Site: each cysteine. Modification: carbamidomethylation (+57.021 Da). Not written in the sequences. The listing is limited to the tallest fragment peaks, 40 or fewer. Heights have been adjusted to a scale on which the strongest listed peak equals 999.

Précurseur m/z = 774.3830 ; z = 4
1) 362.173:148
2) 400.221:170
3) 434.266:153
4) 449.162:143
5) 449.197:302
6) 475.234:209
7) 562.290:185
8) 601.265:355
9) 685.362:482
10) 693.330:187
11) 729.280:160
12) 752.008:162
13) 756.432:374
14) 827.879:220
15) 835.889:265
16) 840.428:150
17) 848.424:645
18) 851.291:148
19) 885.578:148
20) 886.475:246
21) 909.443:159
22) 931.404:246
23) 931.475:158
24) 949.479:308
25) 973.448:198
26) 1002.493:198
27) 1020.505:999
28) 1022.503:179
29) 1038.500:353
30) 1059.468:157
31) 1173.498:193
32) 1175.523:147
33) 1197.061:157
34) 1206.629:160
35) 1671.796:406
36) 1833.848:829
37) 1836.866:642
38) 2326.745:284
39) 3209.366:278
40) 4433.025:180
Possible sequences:
  SRDQVVYTAIQYGIDIVNQQAMSDSHR (prob. 0.90)
PTMs: none
Theoretical neutral mass: 3093.4938 Da
Precursor mass error: +2.9 ppm
Cleavages seen: 11 of 26
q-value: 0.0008
Protein: Long-chain-fatty-acid--CoA ligase ACSBG2 (Acsbg2, Q2XU92)
Protein's organism: Mus musculus
Neutral mass: 3093.503 Da
Order not shown by the fragments: S1-V6, I10-Q11, G13-D15, I16-V17, Q20-M22, S23-R27
What each peak is: y5 (601.265); y8 (931.404); y9 (1059.468); y10 (1173.498); y12²⁺ (693.330); y15²⁺ (835.889); y16 (1833.848); b6 (685.362); b7 (848.424); b8 (949.479); b8²⁺ (475.234); b9 (1020.505); y21-NH3²⁺ (1197.061); b8-H2O (931.475); b9-H2O (1002.493)

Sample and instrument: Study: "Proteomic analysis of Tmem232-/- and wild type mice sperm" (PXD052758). Biological source: Mus musculus. Experimental condition: material: sperm from caudal epididymis; time: 8 weeks old; multiplexed genotypes: Tmem232 knockout and wild type. Digestion of the proteins employed trypsin. The instrument was timsTOF Pro. Note that fragments of known charge are reported as if singly charged.